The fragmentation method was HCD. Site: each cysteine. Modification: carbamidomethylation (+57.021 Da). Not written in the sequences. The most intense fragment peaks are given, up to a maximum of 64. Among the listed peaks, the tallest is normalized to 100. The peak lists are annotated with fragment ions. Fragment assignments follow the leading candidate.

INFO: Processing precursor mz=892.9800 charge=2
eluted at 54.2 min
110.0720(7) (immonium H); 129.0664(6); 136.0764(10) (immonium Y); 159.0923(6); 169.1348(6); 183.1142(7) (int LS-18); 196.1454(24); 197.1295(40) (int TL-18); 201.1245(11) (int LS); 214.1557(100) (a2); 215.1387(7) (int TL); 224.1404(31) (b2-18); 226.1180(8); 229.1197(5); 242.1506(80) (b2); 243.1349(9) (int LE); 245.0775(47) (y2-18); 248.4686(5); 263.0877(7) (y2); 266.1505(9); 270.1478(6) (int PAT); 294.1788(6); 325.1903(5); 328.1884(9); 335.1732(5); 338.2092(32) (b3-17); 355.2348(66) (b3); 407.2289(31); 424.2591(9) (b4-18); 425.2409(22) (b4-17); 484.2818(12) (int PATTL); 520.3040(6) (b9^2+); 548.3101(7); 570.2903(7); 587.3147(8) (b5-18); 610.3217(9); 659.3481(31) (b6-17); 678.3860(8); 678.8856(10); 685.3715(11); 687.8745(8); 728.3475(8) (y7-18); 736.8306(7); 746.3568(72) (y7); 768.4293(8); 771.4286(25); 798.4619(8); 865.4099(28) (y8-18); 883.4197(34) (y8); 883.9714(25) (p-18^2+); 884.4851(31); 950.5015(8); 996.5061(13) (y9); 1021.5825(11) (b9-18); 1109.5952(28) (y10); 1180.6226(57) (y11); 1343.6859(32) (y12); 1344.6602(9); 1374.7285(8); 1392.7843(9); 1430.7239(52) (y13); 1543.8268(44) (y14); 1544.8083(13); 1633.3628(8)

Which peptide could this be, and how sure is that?
#1 QLLSYALIHPATTLED 99%

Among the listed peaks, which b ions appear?
b2, b3 and b9.

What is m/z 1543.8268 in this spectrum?
The peak at m/z 1543.8268 is y14: the last 14 residues (LSYALIHPATTLED), charge 1+.

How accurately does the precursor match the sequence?
The m/z calculates to 892.9751, so the error is +5.5 ppm.